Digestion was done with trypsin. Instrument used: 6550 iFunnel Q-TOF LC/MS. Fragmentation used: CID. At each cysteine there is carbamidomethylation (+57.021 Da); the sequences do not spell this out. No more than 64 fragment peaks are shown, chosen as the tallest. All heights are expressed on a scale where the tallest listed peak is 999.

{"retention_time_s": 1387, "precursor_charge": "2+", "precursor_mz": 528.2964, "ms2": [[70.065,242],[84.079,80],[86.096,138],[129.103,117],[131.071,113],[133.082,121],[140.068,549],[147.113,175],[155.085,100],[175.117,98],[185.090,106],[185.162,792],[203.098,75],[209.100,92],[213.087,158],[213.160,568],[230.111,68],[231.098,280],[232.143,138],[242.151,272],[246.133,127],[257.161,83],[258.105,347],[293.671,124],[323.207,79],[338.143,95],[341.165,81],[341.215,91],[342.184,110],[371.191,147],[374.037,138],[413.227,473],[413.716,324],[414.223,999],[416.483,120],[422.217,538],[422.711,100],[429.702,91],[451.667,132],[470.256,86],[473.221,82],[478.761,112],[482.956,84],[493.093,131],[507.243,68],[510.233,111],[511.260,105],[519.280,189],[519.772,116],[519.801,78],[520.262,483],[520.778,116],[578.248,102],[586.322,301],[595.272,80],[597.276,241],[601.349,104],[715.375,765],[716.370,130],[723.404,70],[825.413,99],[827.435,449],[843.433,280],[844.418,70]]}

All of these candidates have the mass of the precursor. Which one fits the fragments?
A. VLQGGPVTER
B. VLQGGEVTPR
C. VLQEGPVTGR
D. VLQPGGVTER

C, peptide VLQEGPVTGR. Number of matched b and y ions: 7 for A, 7 for B, 12 for C and 7 for D.

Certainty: 99%
Peak labels: 70.065 imm P, 86.096 imm L/I, 175.117 y(1), 185.162 a(2), 213.160 b(2), 232.143 y(2), 293.671 y(6)^2+, 323.207 b(3)-H2O, 341.215 b(3), 371.191 internal-LQE, 422.217 y(8)^2+, 470.256 b(4), 478.761 y(9)^2+, 586.322 y(6), 715.375 y(7), 723.404 b(7), 825.413 y(8)-H2O, 843.433 y(8)